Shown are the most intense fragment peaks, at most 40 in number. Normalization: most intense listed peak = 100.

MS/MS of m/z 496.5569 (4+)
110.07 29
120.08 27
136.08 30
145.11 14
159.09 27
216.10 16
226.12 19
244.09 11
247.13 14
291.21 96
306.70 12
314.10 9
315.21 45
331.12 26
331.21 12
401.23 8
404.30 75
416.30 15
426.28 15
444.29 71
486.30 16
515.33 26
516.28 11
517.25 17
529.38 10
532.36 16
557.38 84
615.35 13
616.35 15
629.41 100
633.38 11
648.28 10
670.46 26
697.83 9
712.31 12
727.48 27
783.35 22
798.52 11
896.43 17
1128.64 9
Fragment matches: y1 at 291.21, y2 at 404.30, y3 at 532.36, y4 at 629.41, y4++ at 315.21, b2 at 331.21, b3 at 444.29, b4 at 557.38, b5 at 670.46, b6 at 727.48, b7 at 798.52, b10 at 1128.64, y3-NH3 at 515.33, y4-NH3++ at 306.70, b3-H2O at 426.28, a3 at 416.30, a4 at 529.38, int(SQ) at 216.10, int(PQ) at 226.12, int(QD) at 244.09, int(SQD) at 331.12, whole tag at 145.11
First choice: (+144.10)-VSILIGASQDLIPQLK(+144.10)
Conf.: 99%
Modifications: an iTRAQ 4-plex tag on the N-terminus and an iTRAQ 4-plex tag on K16 | Elemental formula: C85[13C]6H159N21[15N]2O25 | Precursor error: -1.7 ppm | Share of listed intensity explained: 71% | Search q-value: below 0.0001 | Protein: Catechol O-methyltransferase (Comt, O88587) | Location: 155-170 | Protein's organism: Mus musculus | Stretches of unproven order: V1-S2, S8-D10

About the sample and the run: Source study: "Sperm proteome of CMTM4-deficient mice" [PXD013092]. The sample was obtained from Mus musculus. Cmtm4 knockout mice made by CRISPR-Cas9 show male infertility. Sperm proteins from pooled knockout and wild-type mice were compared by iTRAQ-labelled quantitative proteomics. Sample details: material: sperm; itraq mix: Cmtm4 knockout and wild type. Digested with trypsin. Which instrument? Q Exactive.